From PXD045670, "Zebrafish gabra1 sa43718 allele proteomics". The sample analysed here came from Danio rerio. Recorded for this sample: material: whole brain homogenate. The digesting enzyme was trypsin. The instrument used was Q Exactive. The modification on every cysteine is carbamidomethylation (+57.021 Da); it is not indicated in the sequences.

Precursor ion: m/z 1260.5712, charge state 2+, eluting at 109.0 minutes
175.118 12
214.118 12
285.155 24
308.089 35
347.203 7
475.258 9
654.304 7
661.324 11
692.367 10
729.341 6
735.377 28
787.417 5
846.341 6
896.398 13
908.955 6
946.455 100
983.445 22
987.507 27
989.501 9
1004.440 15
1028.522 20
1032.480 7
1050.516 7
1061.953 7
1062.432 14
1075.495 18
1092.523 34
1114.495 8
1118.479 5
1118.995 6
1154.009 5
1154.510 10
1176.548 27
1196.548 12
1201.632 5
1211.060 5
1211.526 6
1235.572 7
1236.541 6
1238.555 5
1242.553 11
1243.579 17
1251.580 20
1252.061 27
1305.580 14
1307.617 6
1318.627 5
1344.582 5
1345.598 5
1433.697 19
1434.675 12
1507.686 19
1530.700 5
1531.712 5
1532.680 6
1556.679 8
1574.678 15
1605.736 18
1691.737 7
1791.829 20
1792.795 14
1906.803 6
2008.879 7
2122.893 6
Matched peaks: 175.118: y1, 214.118: b2, 285.155: b3, 347.203: y3, 475.258: y4, 661.324: y6, 729.341: b7, 896.398: y17++, 946.455: y9, 1004.440: y19++, 1061.953: y20++, 1075.495: y10, 1118.479: y21++, 1154.009: y22++, 1154.510: y22++ M+1, 1176.548: y11, 1251.580: p-H2O++, 1252.061: p-NH3++, 1305.580: y12, 1344.582: b13, 1433.697: y13, 1530.700: y14-H2O, 1531.712: y14-H2O M+1, 1556.679: b15-H2O, 1574.678: b15, 1605.736: y15, 1906.803: y18, 2122.893: y20
Top hit: VNALDTDGEGDKETEPSTGEQATR
Estimated confidence: 0.99
Calculated monoisotopic mass: 2519.1259 Da | Precursor error: +0.8 ppm | Explained intensity: 50% | Bonds covered: 16 of 23 | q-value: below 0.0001